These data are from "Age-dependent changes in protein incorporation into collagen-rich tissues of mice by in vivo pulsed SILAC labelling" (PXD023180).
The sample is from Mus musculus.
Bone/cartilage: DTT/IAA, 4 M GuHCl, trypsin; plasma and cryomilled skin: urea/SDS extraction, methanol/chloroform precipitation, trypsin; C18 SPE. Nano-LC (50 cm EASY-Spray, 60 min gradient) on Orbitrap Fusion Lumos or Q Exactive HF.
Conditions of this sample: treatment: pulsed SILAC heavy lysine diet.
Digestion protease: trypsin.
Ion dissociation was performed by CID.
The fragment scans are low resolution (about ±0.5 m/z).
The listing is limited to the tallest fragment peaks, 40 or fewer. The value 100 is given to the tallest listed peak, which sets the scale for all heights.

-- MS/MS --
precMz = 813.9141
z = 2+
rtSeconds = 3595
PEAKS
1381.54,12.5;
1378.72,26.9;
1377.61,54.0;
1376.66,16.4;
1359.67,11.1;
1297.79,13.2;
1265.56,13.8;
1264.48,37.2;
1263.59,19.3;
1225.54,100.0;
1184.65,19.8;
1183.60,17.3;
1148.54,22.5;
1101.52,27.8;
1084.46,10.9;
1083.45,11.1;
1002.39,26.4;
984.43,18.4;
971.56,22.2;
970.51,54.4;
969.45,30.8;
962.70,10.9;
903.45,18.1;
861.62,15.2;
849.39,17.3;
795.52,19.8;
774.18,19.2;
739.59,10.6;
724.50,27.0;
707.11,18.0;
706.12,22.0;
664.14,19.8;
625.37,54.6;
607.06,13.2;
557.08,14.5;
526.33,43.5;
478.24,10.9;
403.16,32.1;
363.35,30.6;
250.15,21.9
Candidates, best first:
1) DTLDEDDVVVYIPK(+6.02) | 99%
Modified residues: a heavy SILAC label on K14
Formula: C66[13C]6H113N15O27
Calculated mass: 1625.8132 Da
Precursor error: +0.3 ppm
Bond coverage: 7 of 13
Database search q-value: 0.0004
Taxon: Mus musculus
Measured neutral mass: 1625.814 Da
Interpreted peaks:
250.15,y2
363.35,y3
526.33,y4
625.37,y5
706.12,y12(2+)
724.50,y6
903.45,b8
984.43,b9-H2O
1002.39,b9
1083.45,b10-H2O
1101.52,b10
1264.48,b11
1265.56,b11 isotope
1297.79,y11
1359.67,b12-H2O
1377.61,b12
1378.72,b12 isotope